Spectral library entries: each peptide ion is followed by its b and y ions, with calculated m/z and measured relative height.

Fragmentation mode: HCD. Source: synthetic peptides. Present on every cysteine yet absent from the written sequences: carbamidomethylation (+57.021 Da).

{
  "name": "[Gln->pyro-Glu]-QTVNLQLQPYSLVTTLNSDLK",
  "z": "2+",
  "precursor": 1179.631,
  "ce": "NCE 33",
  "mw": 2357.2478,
  "data": [
  {"mz": 147.1128, "height": 4, "ion": "y1+"},
  {"mz": 260.1969, "height": 5, "ion": "y2+"},
  {"mz": 312.1554, "height": 7, "ion": "b3+"},
  {"mz": 375.2238, "height": 3, "ion": "y3+"},
  {"mz": 426.1983, "height": 70, "ion": "b4+"},
  {"mz": 462.2558, "height": 6, "ion": "y4+"},
  {"mz": 539.2824, "height": 100, "ion": "b5+"},
  {"mz": 576.2988, "height": 15, "ion": "y5+"},
  {"mz": 667.3409, "height": 18, "ion": "b6+"},
  {"mz": 689.3828, "height": 12, "ion": "y6+"},
  {"mz": 725.8930, "height": 1, "ion": "y13++"},
  {"mz": 780.4250, "height": 27, "ion": "b7+"},
  {"mz": 790.4305, "height": 13, "ion": "y7+"},
  {"mz": 891.4782, "height": 29, "ion": "y8+"},
  {"mz": 990.5466, "height": 12, "ion": "y9+"},
  {"mz": 1103.6306, "height": 6, "ion": "y10+"},
  {"mz": 1190.6627, "height": 9, "ion": "y11+"},
  {"mz": 1353.7261, "height": 3, "ion": "y12+"},
  {"mz": 1450.7788, "height": 78, "ion": "y13+"},
  {"mz": 1578.8374, "height": 9, "ion": "y14+"},
  {"mz": 1691.9214, "height": 10, "ion": "y15+"},
  {"mz": 1819.9800, "height": 2, "ion": "y16+"}
]
}

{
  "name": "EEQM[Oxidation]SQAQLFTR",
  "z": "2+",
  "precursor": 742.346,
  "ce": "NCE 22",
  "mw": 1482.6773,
  "data": [
  {"mz": 175.1190, "height": 21, "ion": "y1+"},
  {"mz": 259.0925, "height": 5, "ion": "b2+"},
  {"mz": 276.1666, "height": 68, "ion": "y2+"},
  {"mz": 387.1510, "height": 14, "ion": "b3+"},
  {"mz": 423.2350, "height": 100, "ion": "y3+"},
  {"mz": 534.1865, "height": 14, "ion": "b4+"},
  {"mz": 536.3191, "height": 68, "ion": "y4+"},
  {"mz": 549.2740, "height": 12, "ion": "y9++"},
  {"mz": 613.3033, "height": 73, "ion": "y10++"},
  {"mz": 621.2184, "height": 6, "ion": "b5+"},
  {"mz": 664.3777, "height": 46, "ion": "y5+"},
  {"mz": 677.8246, "height": 3, "ion": "y11++"},
  {"mz": 735.4148, "height": 72, "ion": "y6+"},
  {"mz": 749.2770, "height": 8, "ion": "b6+"},
  {"mz": 820.3141, "height": 8, "ion": "b7+"},
  {"mz": 863.4734, "height": 23, "ion": "y7+"},
  {"mz": 948.3727, "height": 6, "ion": "b8+"},
  {"mz": 950.5054, "height": 43, "ion": "y8+"},
  {"mz": 1061.4568, "height": 9, "ion": "b9+"},
  {"mz": 1097.5408, "height": 17, "ion": "y9+"},
  {"mz": 1208.5253, "height": 6, "ion": "b10+"},
  {"mz": 1225.5994, "height": 3, "ion": "y10+"},
  {"mz": 1309.5729, "height": 2, "ion": "b11+"}
]
}

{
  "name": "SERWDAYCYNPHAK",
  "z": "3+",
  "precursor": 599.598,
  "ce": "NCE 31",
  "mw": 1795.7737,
  "data": [
  {"mz": 147.1128, "height": 7, "ion": "y1+"},
  {"mz": 217.0819, "height": 3, "ion": "b2+"},
  {"mz": 218.1499, "height": 11, "ion": "y2+"},
  {"mz": 226.6344, "height": 3, "ion": "y4++"},
  {"mz": 283.6559, "height": 2, "ion": "y5++"},
  {"mz": 337.6483, "height": 4, "ion": "b5++"},
  {"mz": 355.2088, "height": 20, "ion": "y3+"},
  {"mz": 365.1876, "height": 5, "ion": "y6++"},
  {"mz": 373.1668, "height": 9, "ion": "b6++"},
  {"mz": 445.2029, "height": 17, "ion": "y7++"},
  {"mz": 452.2616, "height": 63, "ion": "y4+"},
  {"mz": 454.6985, "height": 6, "ion": "b7++"},
  {"mz": 526.7346, "height": 7, "ion": "y8++"},
  {"mz": 534.7138, "height": 4, "ion": "b8++"},
  {"mz": 559.2623, "height": 3, "ion": "b4+"},
  {"mz": 566.3045, "height": 22, "ion": "y5+"},
  {"mz": 673.2670, "height": 2, "ion": "b10++"},
  {"mz": 674.2892, "height": 43, "ion": "b5+"},
  {"mz": 729.3679, "height": 62, "ion": "y6+"},
  {"mz": 745.3264, "height": 100, "ion": "b6+"},
  {"mz": 790.3228, "height": 5, "ion": "b12++"},
  {"mz": 825.8413, "height": 3, "ion": "b13++"},
  {"mz": 889.3985, "height": 57, "ion": "y7+"},
  {"mz": 908.3897, "height": 64, "ion": "b7+"},
  {"mz": 1052.4618, "height": 8, "ion": "y8+"},
  {"mz": 1068.4204, "height": 19, "ion": "b8+"},
  {"mz": 1231.4836, "height": 3, "ion": "b9+"},
  {"mz": 1345.5266, "height": 5, "ion": "b10+"}
]
}

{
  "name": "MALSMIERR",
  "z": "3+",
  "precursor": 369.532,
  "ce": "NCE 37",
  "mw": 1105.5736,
  "data": [
  {"mz": 166.1137, "height": 32, "ion": "y2++"},
  {"mz": 175.1190, "height": 100, "ion": "y1+"},
  {"mz": 203.0849, "height": 12, "ion": "b2+"},
  {"mz": 230.6350, "height": 2, "ion": "y3++"},
  {"mz": 287.1770, "height": 6, "ion": "y4++"},
  {"mz": 316.1689, "height": 1, "ion": "b3+"},
  {"mz": 331.2201, "height": 16, "ion": "y2+"},
  {"mz": 352.6972, "height": 12, "ion": "y5++"},
  {"mz": 396.2133, "height": 36, "ion": "y6++"},
  {"mz": 403.2010, "height": 2, "ion": "b4+"},
  {"mz": 452.7553, "height": 24, "ion": "y7++"},
  {"mz": 460.2627, "height": 8, "ion": "y3+"},
  {"mz": 488.2738, "height": 23, "ion": "y8++"},
  {"mz": 573.3467, "height": 8, "ion": "y4+"},
  {"mz": 704.3872, "height": 5, "ion": "y5+"},
  {"mz": 791.4193, "height": 12, "ion": "y6+"}
]
}

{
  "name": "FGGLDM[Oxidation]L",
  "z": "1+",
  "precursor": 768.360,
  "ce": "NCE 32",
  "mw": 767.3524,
  "data": [
  {"mz": 205.0972, "height": 24, "ion": "b2+"},
  {"mz": 262.1186, "height": 100, "ion": "b3+"},
  {"mz": 279.1373, "height": 68, "ion": "y2+"},
  {"mz": 375.2027, "height": 13, "ion": "b4+"},
  {"mz": 394.1642, "height": 57, "ion": "y3+"},
  {"mz": 490.2296, "height": 46, "ion": "b5+"},
  {"mz": 507.2483, "height": 5, "ion": "y4+"},
  {"mz": 564.2698, "height": 6, "ion": "y5+"},
  {"mz": 621.2913, "height": 7, "ion": "y6+"},
  {"mz": 637.2650, "height": 11, "ion": "b6+"}
]
}

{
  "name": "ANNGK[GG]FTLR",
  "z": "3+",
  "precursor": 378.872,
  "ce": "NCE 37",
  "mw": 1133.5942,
  "data": [
  {"mz": 175.1190, "height": 51, "ion": "y1+"},
  {"mz": 186.0873, "height": 15, "ion": "b2+"},
  {"mz": 288.2030, "height": 25, "ion": "y2+"},
  {"mz": 300.1302, "height": 1, "ion": "b3+"},
  {"mz": 357.1517, "height": 1, "ion": "b4+"},
  {"mz": 389.2507, "height": 57, "ion": "y3+"},
  {"mz": 389.7321, "height": 1, "ion": "y5++"},
  {"mz": 475.2643, "height": 1, "ion": "y7++"},
  {"mz": 536.3191, "height": 100, "ion": "y4+"},
  {"mz": 778.4570, "height": 6, "ion": "y5+"},
  {"mz": 835.4785, "height": 7, "ion": "y6+"},
  {"mz": 949.5214, "height": 1, "ion": "y7+"},
  {"mz": 960.4897, "height": 1, "ion": "b8+"}
]
}

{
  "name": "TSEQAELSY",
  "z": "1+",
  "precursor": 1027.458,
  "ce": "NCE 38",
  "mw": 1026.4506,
  "data": [
  {"mz": 182.0812, "height": 15, "ion": "y1+"},
  {"mz": 189.0870, "height": 100, "ion": "b2+"},
  {"mz": 269.1132, "height": 42, "ion": "y2+"},
  {"mz": 318.1296, "height": 51, "ion": "b3+"},
  {"mz": 446.1881, "height": 58, "ion": "b4+"},
  {"mz": 517.2253, "height": 62, "ion": "b5+"},
  {"mz": 646.2679, "height": 9, "ion": "b6+"}
]
}

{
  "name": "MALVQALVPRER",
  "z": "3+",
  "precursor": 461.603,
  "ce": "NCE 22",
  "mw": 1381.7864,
  "data": [
  {"mz": 203.0849, "height": 21, "ion": "b2+"},
  {"mz": 316.1689, "height": 10, "ion": "b3+"},
  {"mz": 328.6956, "height": 3, "ion": "y5++"},
  {"mz": 385.2376, "height": 1, "ion": "y6++"},
  {"mz": 415.2374, "height": 2, "ion": "b4+"},
  {"mz": 420.7561, "height": 6, "ion": "y7++"},
  {"mz": 484.7854, "height": 35, "ion": "y8++"},
  {"mz": 534.3196, "height": 46, "ion": "y9++"},
  {"mz": 590.8617, "height": 100, "ion": "y10++"},
  {"mz": 626.3802, "height": 68, "ion": "y11++"}
]
}

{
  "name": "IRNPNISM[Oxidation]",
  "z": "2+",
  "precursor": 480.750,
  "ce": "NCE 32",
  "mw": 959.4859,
  "data": [
  {"mz": 166.0532, "height": 94, "ion": "y1+"},
  {"mz": 253.0853, "height": 100, "ion": "y2+"},
  {"mz": 270.1924, "height": 11, "ion": "b2+"},
  {"mz": 298.1692, "height": 21, "ion": "b5++"},
  {"mz": 354.7112, "height": 4, "ion": "b6++"},
  {"mz": 366.1693, "height": 4, "ion": "y3+"},
  {"mz": 384.2354, "height": 20, "ion": "b3+"},
  {"mz": 398.2272, "height": 3, "ion": "b7++"},
  {"mz": 481.2881, "height": 2, "ion": "b4+"},
  {"mz": 577.2650, "height": 4, "ion": "y5+"},
  {"mz": 595.3311, "height": 86, "ion": "b5+"},
  {"mz": 708.4152, "height": 64, "ion": "b6+"},
  {"mz": 795.4471, "height": 39, "ion": "b7+"},
  {"mz": 847.4091, "height": 3, "ion": "y7+"}
]
}

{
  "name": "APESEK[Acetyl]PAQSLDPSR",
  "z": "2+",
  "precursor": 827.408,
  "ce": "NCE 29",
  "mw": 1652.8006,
  "data": [
  {"mz": 169.0972, "height": 8, "ion": "b2+"},
  {"mz": 175.1190, "height": 2, "ion": "y1+"},
  {"mz": 298.1397, "height": 7, "ion": "b3+"},
  {"mz": 359.2037, "height": 57, "ion": "y3+"},
  {"mz": 385.1718, "height": 4, "ion": "b4+"},
  {"mz": 474.2307, "height": 5, "ion": "y4+"},
  {"mz": 514.2144, "height": 9, "ion": "b5+"},
  {"mz": 570.8040, "height": 6, "ion": "y10++"},
  {"mz": 587.3148, "height": 2, "ion": "y5+"},
  {"mz": 674.3468, "height": 12, "ion": "y6+"},
  {"mz": 684.3199, "height": 26, "ion": "b6+"},
  {"mz": 781.3727, "height": 2, "ion": "b7+"},
  {"mz": 791.8890, "height": 12, "ion": "y14++"},
  {"mz": 802.4053, "height": 6, "ion": "y7+"},
  {"mz": 873.4424, "height": 4, "ion": "y8+"},
  {"mz": 970.4952, "height": 100, "ion": "y9+"},
  {"mz": 980.4683, "height": 2, "ion": "b9+"},
  {"mz": 1140.6007, "height": 17, "ion": "y10+"},
  {"mz": 1269.6433, "height": 6, "ion": "y11+"},
  {"mz": 1295.6113, "height": 9, "ion": "b12+"},
  {"mz": 1356.6754, "height": 12, "ion": "y12+"},
  {"mz": 1485.7180, "height": 7, "ion": "y13+"}
]
}

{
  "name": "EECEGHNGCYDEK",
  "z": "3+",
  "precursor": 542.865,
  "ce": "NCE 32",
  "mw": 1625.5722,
  "data": [
  {"mz": 147.1128, "height": 35, "ion": "y1+"},
  {"mz": 259.0925, "height": 11, "ion": "b2+"},
  {"mz": 276.1554, "height": 83, "ion": "y2+"},
  {"mz": 391.1823, "height": 23, "ion": "y3+"},
  {"mz": 511.7035, "height": 31, "ion": "y8++"},
  {"mz": 540.2142, "height": 90, "ion": "y9++"},
  {"mz": 554.2457, "height": 29, "ion": "y4+"},
  {"mz": 604.7355, "height": 58, "ion": "y10++"},
  {"mz": 684.7508, "height": 100, "ion": "y11++"},
  {"mz": 714.2763, "height": 11, "ion": "y5+"},
  {"mz": 771.2978, "height": 34, "ion": "y6+"},
  {"mz": 885.3407, "height": 56, "ion": "y7+"}
]
}

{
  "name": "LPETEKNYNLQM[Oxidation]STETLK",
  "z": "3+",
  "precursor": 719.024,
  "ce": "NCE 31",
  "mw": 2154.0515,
  "data": [
  {"mz": 147.1128, "height": 61, "ion": "y1+"},
  {"mz": 211.1441, "height": 39, "ion": "b2+"},
  {"mz": 260.1969, "height": 29, "ion": "y2+"},
  {"mz": 340.1867, "height": 12, "ion": "b3+"},
  {"mz": 361.2445, "height": 39, "ion": "y3+"},
  {"mz": 441.2344, "height": 4, "ion": "b4+"},
  {"mz": 477.2340, "height": 12, "ion": "y8++"},
  {"mz": 488.2427, "height": 10, "ion": "b8++"},
  {"mz": 490.2871, "height": 20, "ion": "y4+"},
  {"mz": 533.7761, "height": 10, "ion": "y9++"},
  {"mz": 545.2642, "height": 24, "ion": "b9++"},
  {"mz": 570.2770, "height": 14, "ion": "b5+"},
  {"mz": 591.3348, "height": 27, "ion": "y5+"},
  {"mz": 601.8062, "height": 6, "ion": "b10++"},
  {"mz": 665.8355, "height": 6, "ion": "b11++"},
  {"mz": 672.3292, "height": 4, "ion": "y11++"},
  {"mz": 678.3668, "height": 84, "ion": "y6+"},
  {"mz": 793.3981, "height": 18, "ion": "y13++"},
  {"mz": 812.4149, "height": 8, "ion": "b7+"},
  {"mz": 825.4022, "height": 100, "ion": "y7+"},
  {"mz": 857.9194, "height": 6, "ion": "y14++"},
  {"mz": 897.9144, "height": 4, "ion": "b15++"},
  {"mz": 908.4433, "height": 43, "ion": "y15++"},
  {"mz": 948.4382, "height": 6, "ion": "b16++"},
  {"mz": 953.4608, "height": 61, "ion": "y8+"},
  {"mz": 972.9646, "height": 27, "ion": "y16++"},
  {"mz": 975.4782, "height": 18, "ion": "b8+"},
  {"mz": 1021.4910, "height": 29, "ion": "y17++"},
  {"mz": 1066.5449, "height": 29, "ion": "y9+"},
  {"mz": 1089.5211, "height": 22, "ion": "b9+"},
  {"mz": 1180.5878, "height": 16, "ion": "y10+"},
  {"mz": 1202.6052, "height": 8, "ion": "b10+"},
  {"mz": 1343.6511, "height": 8, "ion": "y11+"},
  {"mz": 1457.6941, "height": 12, "ion": "y12+"}
]
}